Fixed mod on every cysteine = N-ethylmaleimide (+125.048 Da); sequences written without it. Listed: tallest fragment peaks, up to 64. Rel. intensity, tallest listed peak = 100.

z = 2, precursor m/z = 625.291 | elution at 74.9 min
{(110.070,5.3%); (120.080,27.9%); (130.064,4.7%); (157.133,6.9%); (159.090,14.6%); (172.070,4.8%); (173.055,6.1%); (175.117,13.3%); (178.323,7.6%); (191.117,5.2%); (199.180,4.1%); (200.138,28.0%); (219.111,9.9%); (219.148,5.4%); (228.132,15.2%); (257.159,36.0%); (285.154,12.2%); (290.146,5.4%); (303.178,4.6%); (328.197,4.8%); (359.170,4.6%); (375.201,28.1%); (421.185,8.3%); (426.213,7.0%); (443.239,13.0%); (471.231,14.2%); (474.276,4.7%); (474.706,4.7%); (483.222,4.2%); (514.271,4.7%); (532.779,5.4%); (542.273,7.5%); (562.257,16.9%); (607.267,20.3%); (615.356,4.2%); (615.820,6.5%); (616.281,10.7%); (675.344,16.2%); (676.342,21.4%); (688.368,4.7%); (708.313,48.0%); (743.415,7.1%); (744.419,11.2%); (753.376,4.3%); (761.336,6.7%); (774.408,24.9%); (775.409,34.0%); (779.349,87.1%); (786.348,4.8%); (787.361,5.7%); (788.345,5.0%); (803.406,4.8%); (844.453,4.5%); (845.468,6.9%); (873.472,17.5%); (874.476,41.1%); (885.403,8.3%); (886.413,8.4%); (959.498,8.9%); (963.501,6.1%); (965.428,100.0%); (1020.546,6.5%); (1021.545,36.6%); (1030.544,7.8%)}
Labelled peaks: 965.428 -> y(7) | 779.349 -> y(6) | 708.313 -> y(5) | 257.159 -> a(4) | 607.267 -> y(4) | 228.132 -> int. GGL | 159.090 -> W immonium | 471.231 -> b(5) | 175.117 -> y(1) | 443.239 -> a(5) | 285.154 -> b(4) | 616.281 -> precursor-H2O^2+ | 421.185 -> y(3) | 542.273 -> b(6) | 761.336 -> y(6)-H2O | 290.146 -> y(2) | 172.070 -> b(3) | 474.706 -> y(7)-NH3^2+ | 359.170 -> int. WAT | 483.222 -> y(7)^2+
Proposed peptide: GGGLWATWMDR, 0.99
PTMs: none; Chemical formula: C56H80N16O15S; Share of listed intensity explained: 47%; Backbone bonds with an ion: 8 of 10; Neutral mass: 1248.567 Da; Peptide ends: one end was not made by the enzyme

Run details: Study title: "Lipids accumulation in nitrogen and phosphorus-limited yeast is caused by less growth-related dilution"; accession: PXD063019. Organisms in this study: Yarrowia lipolytica and Rhodotorula toruloides. Conditions of this sample: strain: IFO0880; material: cells; method: label-free data-dependent acquisition, Orbitrap Fusion Lumos. Protease for the digest: trypsin. Peptide fragmentation: HCD.